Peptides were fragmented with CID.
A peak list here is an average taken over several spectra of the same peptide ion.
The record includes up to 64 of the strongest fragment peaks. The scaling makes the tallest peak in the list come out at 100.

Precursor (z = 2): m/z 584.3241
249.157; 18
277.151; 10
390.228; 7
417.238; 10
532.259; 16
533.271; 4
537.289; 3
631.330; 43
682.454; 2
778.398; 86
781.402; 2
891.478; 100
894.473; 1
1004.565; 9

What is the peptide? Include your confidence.
YLLFVDELR (confident)

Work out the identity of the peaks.
a2 = 249.157 | b2 = 277.151 | b3 = 390.228 | y3 = 417.238 | y4 = 532.259 | y4 isotope = 533.271 | b4 = 537.289 | y5 = 631.330 | y6 = 778.398 | y7 = 891.478 | y8 = 1004.565

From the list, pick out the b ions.
b2, b3 and b4.

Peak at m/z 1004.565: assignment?
For m/z 1004.565, the assignment is y8: the last 8 residues (LLFVDELR), charge 1+.

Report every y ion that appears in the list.
y3, y4, y5, y6, y7 and y8.